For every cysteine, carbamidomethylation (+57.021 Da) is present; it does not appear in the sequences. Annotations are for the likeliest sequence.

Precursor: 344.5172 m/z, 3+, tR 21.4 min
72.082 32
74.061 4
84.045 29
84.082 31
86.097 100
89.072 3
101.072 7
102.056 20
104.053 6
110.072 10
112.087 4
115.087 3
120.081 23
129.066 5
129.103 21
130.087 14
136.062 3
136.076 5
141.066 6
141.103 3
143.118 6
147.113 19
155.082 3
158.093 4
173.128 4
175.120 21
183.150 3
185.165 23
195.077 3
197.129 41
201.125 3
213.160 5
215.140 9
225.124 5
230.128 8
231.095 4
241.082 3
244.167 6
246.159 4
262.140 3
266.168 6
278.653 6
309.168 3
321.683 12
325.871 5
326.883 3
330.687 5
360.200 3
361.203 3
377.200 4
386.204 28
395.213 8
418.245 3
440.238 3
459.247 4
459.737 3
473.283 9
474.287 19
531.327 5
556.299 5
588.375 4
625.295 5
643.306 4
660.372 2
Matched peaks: 147.113 is y1 +K, 74.061 is y1^2, 262.140 is y2 +D, 418.245 is y3 +R, 531.327 is y4 +L, 266.168 is y4^2, 660.372 is y5 +E, 330.687 is y5^2, 395.213 is y6^2 +E, 129.103 is y1-H2O, 130.087 is y1-NH3, 321.683 is y5-H2O^2, 386.204 is y6-H2O^2, 225.124 is b2-H2O, 377.200 is b6-NH3^2, 102.056 is a1, 215.140 is a2, 84.045 is immonium E-H2O, 84.082 is immonium K-NH3, 86.097 is immonium L/I, 112.087 is immonium R-NH3
Proposed peptide: ELEELRDK
How sure: very strong, 99%
PTMs: none
Matched intensity: 51%
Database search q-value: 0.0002
Protein: Nuclear mitotic apparatus protein 1 (NUMA1, Q14980)
Order not shown by the fragments: E1-L2

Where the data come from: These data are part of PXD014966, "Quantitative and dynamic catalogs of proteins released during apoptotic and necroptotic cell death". Sampled organism(s): Homo sapiens. Sample details: treatment: vehicle (DMSO); time: 7 h; method: label-free. Enzyme used for proteolysis: trypsin. Spectra were acquired by HCD fragmentation.